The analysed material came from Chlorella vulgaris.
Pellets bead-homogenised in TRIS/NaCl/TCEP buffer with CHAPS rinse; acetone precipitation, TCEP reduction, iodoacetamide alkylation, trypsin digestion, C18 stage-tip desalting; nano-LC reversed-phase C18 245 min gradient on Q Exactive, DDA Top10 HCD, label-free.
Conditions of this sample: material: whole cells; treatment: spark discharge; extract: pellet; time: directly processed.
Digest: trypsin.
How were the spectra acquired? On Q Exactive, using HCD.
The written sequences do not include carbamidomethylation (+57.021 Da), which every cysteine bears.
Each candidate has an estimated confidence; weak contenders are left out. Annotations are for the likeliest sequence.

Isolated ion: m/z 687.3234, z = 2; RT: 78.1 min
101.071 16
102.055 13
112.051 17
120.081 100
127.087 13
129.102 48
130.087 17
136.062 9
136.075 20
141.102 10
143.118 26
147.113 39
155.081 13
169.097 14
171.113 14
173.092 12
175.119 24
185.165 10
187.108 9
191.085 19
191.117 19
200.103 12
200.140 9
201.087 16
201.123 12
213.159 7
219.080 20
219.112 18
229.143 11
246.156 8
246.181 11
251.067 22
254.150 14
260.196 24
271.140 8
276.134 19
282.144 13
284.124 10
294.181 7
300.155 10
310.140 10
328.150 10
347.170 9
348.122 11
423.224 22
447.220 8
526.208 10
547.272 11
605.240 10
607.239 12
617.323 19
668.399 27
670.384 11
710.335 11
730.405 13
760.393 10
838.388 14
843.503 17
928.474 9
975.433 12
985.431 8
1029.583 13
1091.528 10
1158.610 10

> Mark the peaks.
147.113 = y1, 260.196 = y2, 547.272 = y5, 710.335 = y6, 838.388 = y7, 985.431 = y8, 219.112 = b2, 276.134 = b3, 129.102 = y1-H2O, 130.087 = y1-NH3, 191.117 = a2, 101.071 = immonium Q, 120.081 = immonium F, 136.075 = immonium Y

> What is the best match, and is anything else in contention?
FAGLM[Oxidation]QYDGDLK, almost certain

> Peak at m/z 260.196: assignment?
The m/z 260.196 peak is y2, meaning the last 2 residues (LK), charge 1+.

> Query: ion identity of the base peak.
The peak at m/z 120.081 is immonium F: the immonium ion of phenylalanine.

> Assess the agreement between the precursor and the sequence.
The m/z calculates to 687.3239, so the error is -0.8 ppm.

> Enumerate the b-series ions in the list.
b2 and b3.